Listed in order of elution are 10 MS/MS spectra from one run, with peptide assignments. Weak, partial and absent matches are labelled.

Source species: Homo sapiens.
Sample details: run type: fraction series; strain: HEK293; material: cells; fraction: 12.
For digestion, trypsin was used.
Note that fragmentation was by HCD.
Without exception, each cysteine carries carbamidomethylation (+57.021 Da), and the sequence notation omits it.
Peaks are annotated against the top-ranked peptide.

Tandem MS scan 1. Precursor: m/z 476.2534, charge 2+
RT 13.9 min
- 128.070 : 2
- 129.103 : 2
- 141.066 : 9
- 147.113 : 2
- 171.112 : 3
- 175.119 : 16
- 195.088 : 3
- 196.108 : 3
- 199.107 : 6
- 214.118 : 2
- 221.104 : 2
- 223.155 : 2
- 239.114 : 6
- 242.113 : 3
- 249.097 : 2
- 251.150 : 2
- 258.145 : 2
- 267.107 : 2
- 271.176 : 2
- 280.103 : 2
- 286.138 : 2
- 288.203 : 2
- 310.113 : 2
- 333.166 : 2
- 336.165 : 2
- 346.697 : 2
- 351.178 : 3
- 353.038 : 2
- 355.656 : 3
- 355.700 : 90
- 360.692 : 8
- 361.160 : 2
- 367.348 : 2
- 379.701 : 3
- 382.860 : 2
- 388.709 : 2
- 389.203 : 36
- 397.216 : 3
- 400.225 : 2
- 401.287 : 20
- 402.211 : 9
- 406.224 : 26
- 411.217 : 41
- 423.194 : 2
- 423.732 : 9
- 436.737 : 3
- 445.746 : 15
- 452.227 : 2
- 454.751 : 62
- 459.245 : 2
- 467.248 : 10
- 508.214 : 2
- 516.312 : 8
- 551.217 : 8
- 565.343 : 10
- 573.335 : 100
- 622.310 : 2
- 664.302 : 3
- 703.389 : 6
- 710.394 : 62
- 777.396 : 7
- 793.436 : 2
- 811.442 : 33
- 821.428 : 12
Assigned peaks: 175.119: y1 +R, 288.203: y2 +I, 401.287: y3 +I, 516.312: y4 +D, 573.335: y5 +G, 710.394: y6 +H, 355.700: y6++, 811.442: y7 +T, 406.224: y7++, 141.066: b1 +(carb)-P, 242.113: b2 +T, 551.217: b5 +HGD, 664.302: b6 +I, 777.396: b7 +I, 271.176: y2-NH3, 346.697: y6-H2O++, 793.436: y7-H2O, 397.216: y7-H2O++, 361.160: b3-H2O, 267.107: b5-H2O++, 214.118: a2, 351.178: a3, 467.248: prec-H2O++, 195.088: internal HG, 221.104: internal TH-H2O, 239.114: internal TH, 286.138: internal GDI, 310.113: internal HGD
Possible peptides: {"(carb)-PTHGDIIR": "probable"}

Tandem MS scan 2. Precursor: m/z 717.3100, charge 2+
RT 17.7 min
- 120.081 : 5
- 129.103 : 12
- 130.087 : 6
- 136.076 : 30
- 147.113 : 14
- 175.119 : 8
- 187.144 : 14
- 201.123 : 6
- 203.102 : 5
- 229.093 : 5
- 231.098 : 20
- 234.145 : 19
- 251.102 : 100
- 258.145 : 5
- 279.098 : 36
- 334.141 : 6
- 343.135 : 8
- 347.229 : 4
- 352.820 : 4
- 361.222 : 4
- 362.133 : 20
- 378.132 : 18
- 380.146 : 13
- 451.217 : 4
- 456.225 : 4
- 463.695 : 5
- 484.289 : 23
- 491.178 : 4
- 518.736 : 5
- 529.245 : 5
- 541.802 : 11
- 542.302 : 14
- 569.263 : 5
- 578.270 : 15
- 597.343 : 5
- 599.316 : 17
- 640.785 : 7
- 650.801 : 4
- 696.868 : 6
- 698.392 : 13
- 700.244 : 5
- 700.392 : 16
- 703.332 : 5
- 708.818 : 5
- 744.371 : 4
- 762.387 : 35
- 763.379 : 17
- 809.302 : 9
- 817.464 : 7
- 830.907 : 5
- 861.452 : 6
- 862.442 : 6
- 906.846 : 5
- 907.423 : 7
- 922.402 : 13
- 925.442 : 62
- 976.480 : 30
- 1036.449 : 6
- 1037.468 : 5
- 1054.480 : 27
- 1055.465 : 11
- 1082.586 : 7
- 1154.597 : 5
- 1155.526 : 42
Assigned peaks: 147.113: y1 +K, 234.145: y2 +S, 347.229: y3 +I, 484.289: y4 +H, 599.316: y5 +D, 925.442: y7 +YY, 1054.480: y8 +Q(deam), 1155.526: y9 +T, 578.270: y9++, 279.098: b2 +DY, 380.146: b3 +T, 129.103: y1-H2O, 130.087: y1-NH3, 744.371: y6-H2O, 907.423: y7-H2O, 1037.468: y8-NH3, 518.736: y8-H2O++, 569.263: y9-H2O++, 650.801: y10-H2O++, 362.133: b3-H2O, 491.178: b4-H2O, 251.102: a2, 201.123: internal IS, 203.102: internal TQ(deam)-CO, 231.098: internal TQ(deam), 136.076: imm Y
Possible peptides: {"DYTQ(deam)YYDHISK": "probable"}

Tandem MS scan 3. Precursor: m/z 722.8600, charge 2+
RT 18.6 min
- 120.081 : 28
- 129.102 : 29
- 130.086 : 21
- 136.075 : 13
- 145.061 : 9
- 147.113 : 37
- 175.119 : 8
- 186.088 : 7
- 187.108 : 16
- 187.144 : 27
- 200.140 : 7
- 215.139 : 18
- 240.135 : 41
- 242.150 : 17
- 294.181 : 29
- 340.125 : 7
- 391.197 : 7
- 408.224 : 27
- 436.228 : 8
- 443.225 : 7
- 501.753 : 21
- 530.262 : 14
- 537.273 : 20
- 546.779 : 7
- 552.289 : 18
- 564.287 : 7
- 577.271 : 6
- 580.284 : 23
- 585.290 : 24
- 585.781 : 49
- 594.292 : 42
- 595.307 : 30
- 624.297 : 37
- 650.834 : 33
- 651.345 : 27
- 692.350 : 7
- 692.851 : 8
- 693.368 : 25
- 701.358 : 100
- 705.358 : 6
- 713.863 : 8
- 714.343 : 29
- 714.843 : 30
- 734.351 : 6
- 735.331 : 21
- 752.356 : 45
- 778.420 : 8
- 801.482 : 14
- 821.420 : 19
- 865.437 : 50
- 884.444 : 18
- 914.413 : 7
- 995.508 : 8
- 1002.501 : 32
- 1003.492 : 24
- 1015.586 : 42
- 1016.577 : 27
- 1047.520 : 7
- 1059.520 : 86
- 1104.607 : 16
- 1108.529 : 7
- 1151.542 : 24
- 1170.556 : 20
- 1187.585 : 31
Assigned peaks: 147.113: y1 +K, 294.181: y2 +F, 408.224: y3 +N, 624.297: y5 +SE, 752.356: y6 +Q, 865.437: y7 +L, 1002.501: y8 +H, 501.753: y8++, 1059.520: y9 +G, 530.262: y9++, 1187.585: y10 +Q, 594.292: y10++, 650.834: y11++ +I, 145.061: b1 +(carb)-T, 443.225: b4 +IQG, 580.284: b5 +H, 693.368: b6 +L, 821.420: b7 +Q, 1151.542: b10 +SEN, 129.102: y1-H2O, 130.086: y1-NH3, 391.197: y3-NH3, 734.351: y6-H2O, 735.331: y6-NH3, 1170.556: y10-NH3, 585.290: y10-H2O++, 585.781: y10-NH3++, 240.135: b2-H2O, 552.289: a5, 713.863: prec-H2O++, 714.343: prec-NH3++, 186.088: internal QG, 242.150: internal IQ, 436.228: internal IQGH, 120.081: imm F, 714.843: prec-NH3++ M+1
Possible peptides: {"(carb)-TIQGHLQSENFK": "secure"}

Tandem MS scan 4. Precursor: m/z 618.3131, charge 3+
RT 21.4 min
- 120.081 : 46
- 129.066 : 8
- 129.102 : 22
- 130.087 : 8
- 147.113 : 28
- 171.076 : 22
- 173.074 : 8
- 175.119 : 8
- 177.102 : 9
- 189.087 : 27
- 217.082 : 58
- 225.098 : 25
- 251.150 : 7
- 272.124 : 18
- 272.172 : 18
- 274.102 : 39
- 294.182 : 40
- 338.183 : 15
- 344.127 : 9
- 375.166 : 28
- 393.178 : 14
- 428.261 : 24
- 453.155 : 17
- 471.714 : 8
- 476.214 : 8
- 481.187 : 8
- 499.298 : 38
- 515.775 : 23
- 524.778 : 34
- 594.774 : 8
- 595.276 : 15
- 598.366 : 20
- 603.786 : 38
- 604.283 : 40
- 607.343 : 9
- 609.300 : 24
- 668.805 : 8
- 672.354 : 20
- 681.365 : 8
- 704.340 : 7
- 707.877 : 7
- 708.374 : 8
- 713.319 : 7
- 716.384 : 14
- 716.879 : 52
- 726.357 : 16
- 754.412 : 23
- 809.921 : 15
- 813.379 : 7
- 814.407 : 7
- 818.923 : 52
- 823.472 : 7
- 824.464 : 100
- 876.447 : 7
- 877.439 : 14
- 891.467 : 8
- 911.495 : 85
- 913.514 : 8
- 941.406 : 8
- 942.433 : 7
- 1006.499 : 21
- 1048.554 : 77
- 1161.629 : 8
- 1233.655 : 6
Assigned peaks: 175.119: y1 +R, 272.172: y2 +P, 428.261: y4 +GV, 499.298: y5 +A, 598.366: y6 +V, 824.464: y8 +PQ(deam), 911.495: y9 +S, 1048.554: y10 +H, 524.778: y10++, 1161.629: y11 +I, 681.365: y13++ +EA, 716.879: y14++ +A, 818.923: y16++ +GF, 876.447: y17++ +D, 217.082: b2 +TD, 274.102: b3 +G, 942.433: b9, 471.714: b9++, 515.775: y10-H2O++, 672.354: y13-H2O++, 707.877: y14-H2O++, 708.374: y14-NH3++, 809.921: y16-H2O++, 668.805: b13-H2O++, 704.340: b14-H2O++, 189.087: a2, 129.066: internal AG, 225.098: internal HS, 251.150: internal IH, 272.124: internal AEA, 338.183: internal IHS, 120.081: imm F
Possible peptides: {"TDGFAEAIHSPQ(deam)VAGVPR": "secure"}

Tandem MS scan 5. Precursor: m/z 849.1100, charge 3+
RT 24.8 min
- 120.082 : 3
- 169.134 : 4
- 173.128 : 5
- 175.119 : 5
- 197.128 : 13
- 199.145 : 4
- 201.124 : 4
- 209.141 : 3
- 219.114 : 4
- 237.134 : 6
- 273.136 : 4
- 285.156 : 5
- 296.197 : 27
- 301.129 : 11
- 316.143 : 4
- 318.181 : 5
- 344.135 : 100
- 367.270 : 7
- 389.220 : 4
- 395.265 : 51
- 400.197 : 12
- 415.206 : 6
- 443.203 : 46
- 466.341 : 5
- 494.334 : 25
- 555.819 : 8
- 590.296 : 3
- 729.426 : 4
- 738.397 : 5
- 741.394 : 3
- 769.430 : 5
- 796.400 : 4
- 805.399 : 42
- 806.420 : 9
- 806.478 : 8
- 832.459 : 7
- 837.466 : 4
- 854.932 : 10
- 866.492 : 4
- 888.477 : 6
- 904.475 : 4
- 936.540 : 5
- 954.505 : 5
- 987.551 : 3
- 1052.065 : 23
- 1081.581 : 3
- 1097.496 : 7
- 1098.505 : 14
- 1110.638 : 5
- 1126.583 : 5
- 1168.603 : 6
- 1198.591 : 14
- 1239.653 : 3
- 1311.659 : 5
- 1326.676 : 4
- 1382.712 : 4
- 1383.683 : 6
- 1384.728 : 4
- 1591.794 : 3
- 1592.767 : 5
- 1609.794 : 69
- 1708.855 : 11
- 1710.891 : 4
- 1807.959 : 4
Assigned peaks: 175.119: y1 +R, 729.426: y6, 866.492: y7 +H, 954.505: y18++, 1592.767: y15-H2O
Possible peptides: {"(ac)-YHVPVVVVPEGSASDTHEQAILR": "uncertain"}

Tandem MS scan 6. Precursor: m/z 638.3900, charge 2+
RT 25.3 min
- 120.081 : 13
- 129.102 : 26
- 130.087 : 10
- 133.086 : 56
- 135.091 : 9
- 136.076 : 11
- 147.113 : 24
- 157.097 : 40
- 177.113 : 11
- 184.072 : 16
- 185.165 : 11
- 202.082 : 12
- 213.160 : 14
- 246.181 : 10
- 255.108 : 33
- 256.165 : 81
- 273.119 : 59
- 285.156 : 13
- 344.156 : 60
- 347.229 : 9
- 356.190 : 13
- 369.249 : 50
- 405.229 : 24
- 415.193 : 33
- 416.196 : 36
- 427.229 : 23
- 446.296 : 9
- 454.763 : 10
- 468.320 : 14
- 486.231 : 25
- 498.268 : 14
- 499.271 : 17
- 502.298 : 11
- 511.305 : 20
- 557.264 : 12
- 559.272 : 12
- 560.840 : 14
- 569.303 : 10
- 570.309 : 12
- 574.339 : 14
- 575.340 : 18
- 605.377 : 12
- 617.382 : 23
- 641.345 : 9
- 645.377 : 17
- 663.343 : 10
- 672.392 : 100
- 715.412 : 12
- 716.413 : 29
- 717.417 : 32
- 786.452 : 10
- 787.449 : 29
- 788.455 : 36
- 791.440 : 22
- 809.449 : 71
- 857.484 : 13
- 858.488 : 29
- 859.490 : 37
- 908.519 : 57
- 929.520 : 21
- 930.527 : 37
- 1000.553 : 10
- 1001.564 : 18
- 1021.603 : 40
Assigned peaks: 147.113: y1 +K, 246.181: y2 +V, 347.229: y3 +T, 446.296: y4 +V, 575.340: y5 +E, 672.392: y6 +P, 809.449: y7 +H, 405.229: y7++, 908.519: y8 +V, 454.763: y8++, 1021.603: y9 +I, 511.305: y9++, 560.840: y10++ +V, 129.102: y1-H2O, 130.087: y1-NH3, 791.440: y7-H2O, 502.298: y9-H2O++
Possible peptides: {"(ac)-LVIVHPEVTVK": "secure"}

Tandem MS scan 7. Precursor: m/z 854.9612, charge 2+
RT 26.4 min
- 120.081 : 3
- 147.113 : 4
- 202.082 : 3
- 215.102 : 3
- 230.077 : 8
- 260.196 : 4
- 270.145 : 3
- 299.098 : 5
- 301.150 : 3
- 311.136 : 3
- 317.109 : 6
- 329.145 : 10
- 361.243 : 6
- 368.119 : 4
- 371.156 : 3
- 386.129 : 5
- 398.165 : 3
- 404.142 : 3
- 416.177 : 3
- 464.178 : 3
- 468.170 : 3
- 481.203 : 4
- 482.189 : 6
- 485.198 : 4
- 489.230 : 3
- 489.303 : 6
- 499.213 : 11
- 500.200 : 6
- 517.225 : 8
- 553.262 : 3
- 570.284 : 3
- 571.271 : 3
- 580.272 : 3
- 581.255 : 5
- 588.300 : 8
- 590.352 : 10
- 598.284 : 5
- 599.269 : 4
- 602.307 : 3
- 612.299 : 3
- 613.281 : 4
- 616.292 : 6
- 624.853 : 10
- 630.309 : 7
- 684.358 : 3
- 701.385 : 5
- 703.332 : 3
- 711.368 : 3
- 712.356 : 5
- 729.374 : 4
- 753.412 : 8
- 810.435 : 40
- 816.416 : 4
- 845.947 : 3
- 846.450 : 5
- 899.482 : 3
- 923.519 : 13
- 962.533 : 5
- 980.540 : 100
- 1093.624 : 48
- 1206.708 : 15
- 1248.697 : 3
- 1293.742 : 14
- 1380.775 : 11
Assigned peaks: 147.113: y1 +K, 260.196: y2 +L, 361.243: y3 +T, 489.303: y4 +Q, 590.352: y5 +T, 753.412: y6 +Y, 810.435: y7 +G, 923.519: y8 +L, 980.540: y9 +G, 1093.624: y10 +I, 1206.708: y11 +L, 1293.742: y12 +S, 1380.775: y13 +S, 215.102: b2 +VN(deam), 329.145: b3 +N, 416.177: b4 +S, 616.292: b6 +SL, 729.374: b7 +I, 899.482: b9 +GL, 962.533: y9-H2O, 311.136: b3-H2O, 398.165: b4-H2O, 485.198: b5-H2O, 598.284: b6-H2O, 599.269: b6-NH3, 711.368: b7-H2O, 712.356: b7-NH3, 301.150: a3, 588.300: a6, 701.385: a7, 845.947: prec-H2O++, 846.450: prec-NH3++, 202.082: internal NS, 230.077: internal N(deam)N, 299.098: internal N(deam)NS-H2O, 317.109: internal N(deam)NS, 404.142: internal N(deam)NSS
Possible peptides: {"VN(deam)NSSLIGLGYTQTLK": "secure"}

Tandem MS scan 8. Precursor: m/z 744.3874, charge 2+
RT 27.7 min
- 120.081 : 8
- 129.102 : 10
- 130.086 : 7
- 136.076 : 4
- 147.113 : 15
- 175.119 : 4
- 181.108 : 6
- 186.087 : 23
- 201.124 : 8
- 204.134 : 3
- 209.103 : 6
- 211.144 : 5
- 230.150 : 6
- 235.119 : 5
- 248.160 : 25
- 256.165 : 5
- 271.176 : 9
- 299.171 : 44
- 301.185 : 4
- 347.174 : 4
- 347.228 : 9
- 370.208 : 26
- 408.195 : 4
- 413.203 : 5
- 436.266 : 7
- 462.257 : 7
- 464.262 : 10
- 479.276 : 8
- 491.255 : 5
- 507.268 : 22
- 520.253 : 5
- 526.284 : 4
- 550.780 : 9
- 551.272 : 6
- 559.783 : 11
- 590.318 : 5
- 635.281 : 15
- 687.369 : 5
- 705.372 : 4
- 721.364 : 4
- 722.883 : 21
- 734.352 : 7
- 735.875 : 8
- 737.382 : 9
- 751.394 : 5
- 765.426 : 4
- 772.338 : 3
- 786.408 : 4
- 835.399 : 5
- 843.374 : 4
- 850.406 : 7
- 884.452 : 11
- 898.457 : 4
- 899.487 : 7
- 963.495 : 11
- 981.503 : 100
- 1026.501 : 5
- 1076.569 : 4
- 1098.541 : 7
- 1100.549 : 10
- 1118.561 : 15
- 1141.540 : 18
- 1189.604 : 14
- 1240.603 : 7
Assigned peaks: 147.113: y1 +K, 248.160: y2 +T, 347.228: y3 +V, 462.257: y4 +D, 590.318: y5 +Q, 737.382: y6 +F, 884.452: y7 +F, 981.503: y8 +P, 491.255: y8++, 1118.561: y9 +H, 559.783: y9++, 1189.604: y10 +A, 687.369: y12++ +AL, 186.087: b2 +(carb)-AA, 299.171: b3 +L, 370.208: b4 +A, 507.268: b5 +H, 751.394: b7 +PF, 898.457: b8 +F, 1141.540: b10 +QD, 1240.603: b11 +V, 129.102: y1-H2O, 130.086: y1-NH3, 230.150: y2-H2O, 963.495: y8-H2O, 1100.549: y9-H2O, 550.780: y9-H2O++, 551.272: y9-NH3++, 271.176: a3, 735.875: prec-NH3++, 181.108: internal AH-CO, 201.124: internal VT, 209.103: internal AH, 235.119: internal HP, 256.165: internal ALA, 520.253: internal PFFQ, 635.281: internal PFFQD, 734.352: internal PFFQDV, 120.081: imm F
Possible peptides: {"(carb)-AALAHPFFQDVTK": "secure"}

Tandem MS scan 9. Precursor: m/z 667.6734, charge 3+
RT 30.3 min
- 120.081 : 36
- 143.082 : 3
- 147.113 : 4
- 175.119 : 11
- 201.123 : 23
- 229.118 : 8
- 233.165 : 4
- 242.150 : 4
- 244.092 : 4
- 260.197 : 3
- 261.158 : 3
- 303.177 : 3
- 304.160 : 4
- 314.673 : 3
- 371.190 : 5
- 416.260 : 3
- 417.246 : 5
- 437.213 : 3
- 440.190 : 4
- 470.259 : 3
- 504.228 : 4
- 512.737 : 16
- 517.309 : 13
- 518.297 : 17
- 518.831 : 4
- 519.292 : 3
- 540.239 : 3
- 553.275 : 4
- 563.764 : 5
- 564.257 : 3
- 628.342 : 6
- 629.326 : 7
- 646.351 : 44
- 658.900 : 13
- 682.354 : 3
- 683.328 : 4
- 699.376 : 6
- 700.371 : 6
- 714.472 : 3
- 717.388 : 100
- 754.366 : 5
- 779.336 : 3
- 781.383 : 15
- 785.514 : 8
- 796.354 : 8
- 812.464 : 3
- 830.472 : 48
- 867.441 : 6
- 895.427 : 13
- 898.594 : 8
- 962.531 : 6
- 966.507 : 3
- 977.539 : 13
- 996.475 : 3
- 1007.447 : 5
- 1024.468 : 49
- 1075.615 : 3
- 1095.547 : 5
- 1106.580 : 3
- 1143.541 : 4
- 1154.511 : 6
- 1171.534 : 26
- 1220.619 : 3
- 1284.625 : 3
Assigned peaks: 175.119: y1 +R, 304.160: y2 +Q(deam), 417.246: y3 +L, 518.297: y4 +T, 646.351: y5 +Q, 717.388: y6 +A, 830.472: y7 +L, 977.539: y8 +F, 1106.580: y9 +E, 1220.619: y10 +N, 229.118: b2 +DL, 540.239: b5 +SSH, 781.383: b7 +QL, 895.427: b8 +N, 1024.468: b9 +E, 512.737: b9++, 1171.534: b10 +F, 1284.625: b11 +L, 628.342: y5-H2O, 629.326: y5-NH3, 314.673: y5-H2O++, 699.376: y6-H2O, 812.464: y7-H2O, 1007.447: b9-NH3, 504.228: b9-NH3++, 1154.511: b10-NH3, 201.123: a2, 996.475: a9, 1143.541: a10, 233.165: internal FL-CO, 242.150: internal QL, 244.092: internal NE, 261.158: internal FL, 440.190: internal SSHQ, 120.081: imm F
Possible peptides: {"DLSSHQLNEFLAQTLQ(deam)R": "favoured", "DLSSHQLNEFLAQ(deam)TLQR": "outside chance"}
Too few site-determining ions to place the modification firmly.

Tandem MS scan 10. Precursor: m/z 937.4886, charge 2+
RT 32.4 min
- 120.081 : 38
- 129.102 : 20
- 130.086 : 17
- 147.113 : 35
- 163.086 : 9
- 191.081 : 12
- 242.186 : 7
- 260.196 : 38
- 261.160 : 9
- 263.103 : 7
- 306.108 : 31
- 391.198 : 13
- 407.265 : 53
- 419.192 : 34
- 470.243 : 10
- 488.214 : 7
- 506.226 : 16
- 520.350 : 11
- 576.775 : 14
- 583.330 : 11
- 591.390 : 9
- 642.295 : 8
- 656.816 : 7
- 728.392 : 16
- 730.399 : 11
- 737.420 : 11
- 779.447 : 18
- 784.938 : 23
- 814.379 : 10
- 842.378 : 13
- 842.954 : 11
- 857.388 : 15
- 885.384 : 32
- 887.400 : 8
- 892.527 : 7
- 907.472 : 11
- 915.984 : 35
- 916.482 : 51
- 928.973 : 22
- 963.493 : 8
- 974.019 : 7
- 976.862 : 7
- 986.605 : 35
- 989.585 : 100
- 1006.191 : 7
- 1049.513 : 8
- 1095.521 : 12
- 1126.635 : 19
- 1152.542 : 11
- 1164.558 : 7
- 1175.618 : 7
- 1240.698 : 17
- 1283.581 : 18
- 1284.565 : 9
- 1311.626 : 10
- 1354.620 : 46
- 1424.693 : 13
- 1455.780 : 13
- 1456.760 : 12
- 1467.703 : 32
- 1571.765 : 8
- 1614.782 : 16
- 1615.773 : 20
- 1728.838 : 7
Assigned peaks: 147.113: y1 +K, 260.196: y2 +L, 407.265: y3 +F, 520.350: y4 +I, 591.390: y5 +A, 779.447: y7 +GM, 892.527: y8 +L, 989.585: y9 +P, 1126.635: y10 +H, 1455.780: y13 +SQN, 728.392: y13++, 784.938: y14++ +L, 191.081: b1 +(carb)-F, 306.108: b2 +D, 419.192: b3 +L, 506.226: b4 +S, 885.384: b7 +QNH, 1095.521: b9 +PL, 1152.542: b10 +G, 576.775: b10++, 1283.581: b11 +M, 642.295: b11++, 1354.620: b12 +A, 1467.703: b13 +I, 1614.782: b14 +F, 129.102: y1-H2O, 130.086: y1-NH3, 242.186: y2-H2O, 488.214: b4-H2O, 163.086: a1, 391.198: a3, 857.388: a7, 928.973: prec-NH3++, 261.160: internal IF, 470.243: internal PLGMA, 583.330: internal PLGMAI, 120.081: imm F, 1615.773: b14 M+1
Possible peptides: {"(carb)-FDLSQNHPLGMAIFLK": "secure"}